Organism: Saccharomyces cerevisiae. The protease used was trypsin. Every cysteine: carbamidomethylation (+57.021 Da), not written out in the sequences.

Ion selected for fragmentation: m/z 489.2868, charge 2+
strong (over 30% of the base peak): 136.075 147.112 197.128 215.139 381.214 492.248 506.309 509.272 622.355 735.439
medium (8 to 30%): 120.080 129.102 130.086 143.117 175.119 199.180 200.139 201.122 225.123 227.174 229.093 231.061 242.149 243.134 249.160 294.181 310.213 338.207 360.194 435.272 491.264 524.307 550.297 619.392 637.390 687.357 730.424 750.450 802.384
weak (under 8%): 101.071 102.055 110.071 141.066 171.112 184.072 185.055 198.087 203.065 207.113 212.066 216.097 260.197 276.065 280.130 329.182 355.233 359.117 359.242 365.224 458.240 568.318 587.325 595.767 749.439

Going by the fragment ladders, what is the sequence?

The precursor at m/z 489.2868 with charge 2+ has a neutral mass of 976.559 Da.

Reading from the C-terminal end, the y series starts at water plus a proton (19.018):
y1 147.112: +128.094 = K
y2 294.181: +147.069 = F
y3 381.214: +87.033 = S
y4 509.272: +128.058 = Q
y5 622.355: +113.083 = L/I
y6 735.439: +113.084 = L/I
Going from the last y ion to the whole peptide (MH+): 242.13 = possibly E + L/I, or K + N

These singly charged ions give only part of the sequence: (242.13 Da)LLQSFK. Mass does not tell L from I, so L stands for either.

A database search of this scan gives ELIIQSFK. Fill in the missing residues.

EL weighs 242.127, for the gap of 242.13.
Calculated mass 976.559 Da; observed 976.559 Da.

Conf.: 99%
Peak assignments:
- 101.071: immonium Q
- 102.055: a1
- 120.080: immonium F
- 129.102: y1-H2O
- 130.086: y1-NH3
- 147.112: y1
- 198.087: internal-QS-H2O
- 199.180: internal-LI-CO
- 215.139: a2
- 216.097: internal-QS
- 225.123: b2-H2O
- 227.174: internal-LI
- 242.149: internal-IQ
- 243.134: b2
- 294.181: y2
- 329.182: internal-IQS
- 338.207: b3-H2O
- 355.233: internal-IIQ
- 381.214: y3
- 491.264: y4-H2O
- 492.248: y4-NH3
- 509.272: y4
- 622.355: y5
- 735.439: y6